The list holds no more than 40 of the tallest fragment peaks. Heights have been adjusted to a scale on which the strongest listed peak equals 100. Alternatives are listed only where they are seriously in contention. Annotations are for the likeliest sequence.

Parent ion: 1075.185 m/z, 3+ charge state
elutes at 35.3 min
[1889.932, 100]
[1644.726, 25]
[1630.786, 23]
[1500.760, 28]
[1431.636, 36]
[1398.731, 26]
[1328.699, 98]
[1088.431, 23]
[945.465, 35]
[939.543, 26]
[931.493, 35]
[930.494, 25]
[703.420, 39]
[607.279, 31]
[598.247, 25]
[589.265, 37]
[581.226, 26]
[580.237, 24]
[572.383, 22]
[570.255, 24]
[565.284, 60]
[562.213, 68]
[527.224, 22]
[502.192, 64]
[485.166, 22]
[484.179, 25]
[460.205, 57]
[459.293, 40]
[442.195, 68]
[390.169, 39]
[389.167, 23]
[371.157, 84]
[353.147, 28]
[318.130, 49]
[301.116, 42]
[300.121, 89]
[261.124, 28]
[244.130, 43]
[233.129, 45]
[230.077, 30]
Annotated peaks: y(4) at 459.293, y(5) at 572.383, y(6) at 703.420, y(8) at 939.543, y(11) at 1328.699, y(13) at 1500.760, y(16) at 1889.932, y(16)²⁺ at 945.465, b(3) at 318.130, b(4) at 389.167, b(5) at 460.205, b(6) at 607.279, b(3)-H2O at 300.121, b(4)-H2O at 371.157, b(5)-H2O at 442.195, b(6)-H2O at 589.265, b(26)-NH3²⁺ at 1431.636, internal-ND at 230.077, internal-PY-CO at 233.129, internal-TAA at 244.130, internal-PY at 261.124, internal-DNA at 301.116, internal-PYE at 390.169, internal-PYEH at 527.224, internal-PYEGD at 562.213
Top candidate: SETAAFLSNDNALPYEGDPYEHVMINVVK - 90%
Modified residues: none
Molecular formula: C143H215N35O48S
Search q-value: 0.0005
Protein's organism: Nitrospira moscoviensis
Measured neutral mass: 3222.533 Da

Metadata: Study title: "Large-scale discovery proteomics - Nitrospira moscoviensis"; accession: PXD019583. The sample was obtained from Nitrospira moscoviensis. Deep discovery proteomics of the nitrite-oxidizing bacterium Nitrospira moscoviensis grown on nitrite in a membrane bioreactor, to confirm expression of a genome-scale metabolic model. A soluble/whole-cell protein digest was split into 8 high pH reversed-phase fractions, and a membrane protein fraction was digested with five protease schemes; each was injected in duplicate. Experimental condition: strain: M-1; genome: NZ_CP011801.1; material: cells; medium: NOB mineral salts medium with nitrite; setting: membrane bioreactor, steady state; extract: membrane protein fraction (DDM solubilised). Enzyme used for proteolysis: trypsin. Instrument | Q Exactive.